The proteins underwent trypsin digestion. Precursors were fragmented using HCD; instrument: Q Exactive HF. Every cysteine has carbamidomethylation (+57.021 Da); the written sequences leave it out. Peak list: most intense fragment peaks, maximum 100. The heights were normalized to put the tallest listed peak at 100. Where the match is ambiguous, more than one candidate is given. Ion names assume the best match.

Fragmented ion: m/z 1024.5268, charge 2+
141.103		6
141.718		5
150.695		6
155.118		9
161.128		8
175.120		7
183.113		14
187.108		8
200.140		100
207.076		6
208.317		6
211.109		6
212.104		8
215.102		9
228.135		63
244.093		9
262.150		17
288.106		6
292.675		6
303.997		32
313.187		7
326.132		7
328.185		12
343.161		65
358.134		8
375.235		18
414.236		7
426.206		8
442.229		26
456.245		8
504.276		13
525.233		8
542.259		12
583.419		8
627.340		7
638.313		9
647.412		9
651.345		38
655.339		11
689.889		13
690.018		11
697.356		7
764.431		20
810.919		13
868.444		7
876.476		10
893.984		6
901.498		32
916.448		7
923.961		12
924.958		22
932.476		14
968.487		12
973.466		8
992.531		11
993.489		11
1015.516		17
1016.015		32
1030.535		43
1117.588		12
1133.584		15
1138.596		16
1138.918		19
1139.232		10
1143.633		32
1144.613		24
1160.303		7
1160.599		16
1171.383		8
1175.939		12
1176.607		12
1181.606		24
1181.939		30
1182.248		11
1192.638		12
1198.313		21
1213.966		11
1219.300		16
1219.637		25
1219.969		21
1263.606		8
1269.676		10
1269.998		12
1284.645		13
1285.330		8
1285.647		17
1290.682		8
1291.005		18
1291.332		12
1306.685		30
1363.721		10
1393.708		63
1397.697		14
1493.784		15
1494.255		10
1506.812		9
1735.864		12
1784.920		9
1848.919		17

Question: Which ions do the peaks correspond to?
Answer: DNL internal 343.161, y11 1393.708, y8 1030.535, y5 651.345, y9 1143.633, prec-NH3(2+) 1016.015, y7 901.498, y10 1306.685, y6 764.431, y3 375.235, prec-H2O(2+) 1015.516, b11 iso1 1285.647, y2 262.150, y15(2+) 932.476, b12 1397.697, y4 504.276, y13(2+) 810.919, b11 1284.645, y14 1735.864, b5 542.259, y15-NH3(2+) 923.961, b6 655.339, b6-NH3 638.313, y12 1506.812, QDN internal 358.134, b5-NH3 525.233, y1 175.120, b3 313.187, y14(2+) 868.444, y11(2+) 697.356

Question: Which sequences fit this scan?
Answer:
#1 LAQDNLSYIEHIFEISR, probability 99%